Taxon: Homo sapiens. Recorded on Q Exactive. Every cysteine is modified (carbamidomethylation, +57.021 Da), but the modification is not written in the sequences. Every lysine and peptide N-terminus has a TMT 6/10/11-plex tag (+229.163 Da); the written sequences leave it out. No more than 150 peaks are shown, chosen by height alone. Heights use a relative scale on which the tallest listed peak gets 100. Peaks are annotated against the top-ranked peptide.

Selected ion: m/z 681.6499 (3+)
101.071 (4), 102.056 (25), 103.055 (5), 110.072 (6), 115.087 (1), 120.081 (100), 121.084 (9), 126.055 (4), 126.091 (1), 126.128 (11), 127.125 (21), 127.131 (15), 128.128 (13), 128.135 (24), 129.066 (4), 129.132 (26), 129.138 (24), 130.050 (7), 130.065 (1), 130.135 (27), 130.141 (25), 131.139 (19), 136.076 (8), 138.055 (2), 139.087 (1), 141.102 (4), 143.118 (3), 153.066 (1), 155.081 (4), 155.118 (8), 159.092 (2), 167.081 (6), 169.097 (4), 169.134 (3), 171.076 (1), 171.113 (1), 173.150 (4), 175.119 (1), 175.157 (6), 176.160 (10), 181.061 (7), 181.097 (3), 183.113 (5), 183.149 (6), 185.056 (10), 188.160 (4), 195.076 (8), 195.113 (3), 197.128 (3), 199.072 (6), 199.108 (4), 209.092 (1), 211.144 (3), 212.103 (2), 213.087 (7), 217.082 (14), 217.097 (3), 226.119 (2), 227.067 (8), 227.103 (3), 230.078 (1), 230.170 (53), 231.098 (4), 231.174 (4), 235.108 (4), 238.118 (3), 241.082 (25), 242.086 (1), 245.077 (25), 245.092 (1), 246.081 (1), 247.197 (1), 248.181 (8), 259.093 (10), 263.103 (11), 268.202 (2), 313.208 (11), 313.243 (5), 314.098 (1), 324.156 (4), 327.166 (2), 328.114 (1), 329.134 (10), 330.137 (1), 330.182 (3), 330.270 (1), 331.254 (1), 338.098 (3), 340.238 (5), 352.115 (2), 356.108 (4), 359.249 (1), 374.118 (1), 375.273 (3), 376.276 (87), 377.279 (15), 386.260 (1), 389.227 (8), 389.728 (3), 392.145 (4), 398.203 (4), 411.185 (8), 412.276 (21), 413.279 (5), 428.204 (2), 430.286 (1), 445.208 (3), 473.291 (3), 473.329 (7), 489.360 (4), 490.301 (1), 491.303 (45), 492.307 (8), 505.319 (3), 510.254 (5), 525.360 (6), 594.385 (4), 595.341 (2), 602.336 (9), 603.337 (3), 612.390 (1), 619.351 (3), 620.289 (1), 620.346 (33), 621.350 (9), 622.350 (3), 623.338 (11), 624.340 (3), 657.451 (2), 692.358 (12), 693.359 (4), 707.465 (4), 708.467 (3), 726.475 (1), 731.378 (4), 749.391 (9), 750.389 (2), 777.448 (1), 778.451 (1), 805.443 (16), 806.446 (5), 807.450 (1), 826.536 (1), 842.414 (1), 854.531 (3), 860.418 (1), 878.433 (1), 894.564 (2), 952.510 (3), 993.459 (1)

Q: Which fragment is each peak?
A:
102.056	immonium E
120.081	immonium F
121.084	immonium F 13C
126.128	reporter
127.125	reporter
127.131	reporter
128.128	reporter
128.135	reporter
129.132	reporter
129.138	reporter
130.135	reporter
130.141	reporter
131.139	reporter
217.082	DE-CO internal
227.067	DE-H2O internal
230.170	tag ion
231.098	EE-CO internal
231.174	tag ion 13C
235.108	FD-CO internal
241.082	EE-H2O internal
242.086	EE-H2O internal 13C
245.077	DE internal
246.081	DE internal 13C
259.093	EE internal
263.103	FD internal
356.108	DEE-H2O internal
359.249	y1-NH3
374.118	DEE internal
376.276	y1
377.279	y1 13C
392.145	FDE internal
411.185	b1
412.276	b2-H3PO4
413.279	b2-H3PO4 13C
473.291	y2-H2O
491.303	y2
492.307	y2 13C
510.254	b2
525.360	b3-H3PO4
595.341	a3
602.336	y3-H2O
603.337	y3-H2O 13C
620.346	y3
621.350	y3 13C
622.350	y3 13C2
623.338	b3
624.340	b3 13C
692.358	b4-H3PO4
693.359	b4-H3PO4 13C
731.378	y4-H2O
749.391	y4
750.389	y4 13C
805.443	b5-H3PO4
806.446	b5-H3PO4 13C
807.450	b5-H3PO4 13C2
860.418	y5-H2O
878.433	y5
952.510	b6-H3PO4
993.459	y6

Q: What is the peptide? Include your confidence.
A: T[+79.9663]VLS[+79.9663]LFDEEEDK
Est. probability: 99%
Lower-ranked matches: n/a

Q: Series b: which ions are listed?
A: b1, b2 and b3.

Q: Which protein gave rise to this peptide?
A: WASH complex subunit 2A (WASHC2A, Q641Q2), residues 799 to 810; the same sequence is also encoded elsewhere (other genes: 1).

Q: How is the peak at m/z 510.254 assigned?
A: mz=510.254; ion=b2; description=the first 2 residues (TV), charge 1+

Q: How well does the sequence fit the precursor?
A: Calculated m/z 681.6507 implies an error of -1.2 ppm.